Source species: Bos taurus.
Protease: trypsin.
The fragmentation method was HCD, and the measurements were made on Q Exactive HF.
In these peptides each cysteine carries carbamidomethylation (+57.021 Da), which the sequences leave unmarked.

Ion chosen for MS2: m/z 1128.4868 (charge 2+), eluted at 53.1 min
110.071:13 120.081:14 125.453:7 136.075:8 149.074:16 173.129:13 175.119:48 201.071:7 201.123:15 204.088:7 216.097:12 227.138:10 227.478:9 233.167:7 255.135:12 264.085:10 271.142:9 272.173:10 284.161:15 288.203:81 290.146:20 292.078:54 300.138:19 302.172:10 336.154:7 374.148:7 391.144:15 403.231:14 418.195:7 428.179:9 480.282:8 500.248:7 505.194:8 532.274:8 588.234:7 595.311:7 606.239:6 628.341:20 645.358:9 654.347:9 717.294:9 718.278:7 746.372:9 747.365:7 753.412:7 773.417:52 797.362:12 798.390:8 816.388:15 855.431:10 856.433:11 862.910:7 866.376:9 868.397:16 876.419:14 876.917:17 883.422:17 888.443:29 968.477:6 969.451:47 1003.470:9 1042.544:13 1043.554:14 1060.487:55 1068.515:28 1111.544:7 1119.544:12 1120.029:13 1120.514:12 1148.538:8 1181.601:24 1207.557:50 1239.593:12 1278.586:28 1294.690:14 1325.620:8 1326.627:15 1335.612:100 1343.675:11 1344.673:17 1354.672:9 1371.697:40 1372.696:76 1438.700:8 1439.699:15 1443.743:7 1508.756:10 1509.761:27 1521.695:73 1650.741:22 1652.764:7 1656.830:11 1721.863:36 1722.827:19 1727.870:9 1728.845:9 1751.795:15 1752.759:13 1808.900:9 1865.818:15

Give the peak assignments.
[(120.08, "imm F"), (175.12, "y1"), (216.10, "internal-NT"), (264.09, "a2"), (288.20, "y2"), (292.08, "b2"), (374.15, "internal-CVN"), (391.14, "b3"), (403.23, "y3"), (505.19, "b4"), (532.27, "y4"), (588.23, "b5-H2O"), (606.24, "b5"), (645.36, "y5"), (773.42, "y7"), (888.44, "y8"), (1003.47, "y9"), (1060.49, "y10"), (1207.56, "y11"), (1278.59, "y12"), (1335.61, "y13"), (1521.70, "y14"), (1650.74, "y15"), (1751.80, "y16"), (1865.82, "y17")]

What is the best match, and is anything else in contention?
1) MCVNTEWGAFGDDGALEDIR, 99%

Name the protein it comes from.
Hexokinase-2 (HKDC1, A0AAA9SJ94), residues 255 to 274 (other genes whose proteins hold it: 1).

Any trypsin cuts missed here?
No, none.

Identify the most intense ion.
The m/z 1335.612 peak is y13, meaning the last 13 residues (GAFGDDGALEDIR), charge 1+.